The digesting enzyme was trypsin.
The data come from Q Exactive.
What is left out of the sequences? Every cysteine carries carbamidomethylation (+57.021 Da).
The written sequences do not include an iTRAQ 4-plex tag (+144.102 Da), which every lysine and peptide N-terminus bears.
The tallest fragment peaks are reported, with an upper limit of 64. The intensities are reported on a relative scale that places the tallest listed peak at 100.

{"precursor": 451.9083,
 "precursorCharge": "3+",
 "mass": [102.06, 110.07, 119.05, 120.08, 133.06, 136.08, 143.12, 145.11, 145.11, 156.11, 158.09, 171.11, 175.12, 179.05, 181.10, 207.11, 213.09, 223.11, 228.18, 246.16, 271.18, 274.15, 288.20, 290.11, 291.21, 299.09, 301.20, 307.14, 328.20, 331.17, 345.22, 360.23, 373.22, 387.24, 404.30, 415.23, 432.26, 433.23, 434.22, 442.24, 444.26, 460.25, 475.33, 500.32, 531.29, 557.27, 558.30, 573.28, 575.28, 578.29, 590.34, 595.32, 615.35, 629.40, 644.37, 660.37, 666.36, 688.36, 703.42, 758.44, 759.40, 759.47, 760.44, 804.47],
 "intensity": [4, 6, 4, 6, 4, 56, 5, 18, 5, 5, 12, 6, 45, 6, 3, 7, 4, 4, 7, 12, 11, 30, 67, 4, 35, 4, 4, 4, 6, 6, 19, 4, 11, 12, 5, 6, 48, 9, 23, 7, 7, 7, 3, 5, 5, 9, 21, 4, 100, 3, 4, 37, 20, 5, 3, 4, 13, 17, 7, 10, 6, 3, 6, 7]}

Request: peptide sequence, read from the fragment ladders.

Since the precursor at m/z 451.9083 has charge 3+, its neutral mass is 1352.703 Da.

y ions, from the C-terminus, starting at water plus a proton (19.018):
y1 175.12: +156.10 = R
y2 288.20: +113.08 = L/I
y3 345.22: +57.02 = G
y4 432.26: +87.04 = S
y5 595.32: +163.06 = Y
y6 666.36: +71.04 = A
Interval from the last y ion to the full peptide (MH+): 687.35 = an open gap

Series: b; read from: N-terminus; start: a proton (1.007):
b1 274.15: +273.14 = E with the terminal +144.10
b2 373.22: +99.07 = V
b3 460.25: +87.03 = S
b4 575.28: +115.03 = D
b5 688.36: +113.08 = L/I
b6 759.40: +71.04 = A

Sequence matched: EVSDLAYSGIR (theoretical mass 1352.706 Da). The ladders do not distinguish L from I.

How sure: 0.99
Ions assigned:
102.06,immonium E
136.08,immonium Y
143.12,int. GI-CO
145.11,intact tag
158.09,y_1-NH3
171.11,int. GI
175.12,y_1
246.16,a_1
271.18,y_2-NH3
274.15,b_1
288.20,y_2
328.20,y_3-NH3
345.22,y_3
373.22,b_2
415.23,y_4-NH3
432.26,y_4
442.24,b_3-H2O
460.25,b_3
557.27,b_4-H2O
575.28,b_4
578.29,y_5-NH3
595.32,y_5
660.37,a_5
666.36,y_6
688.36,b_5
759.40,b_6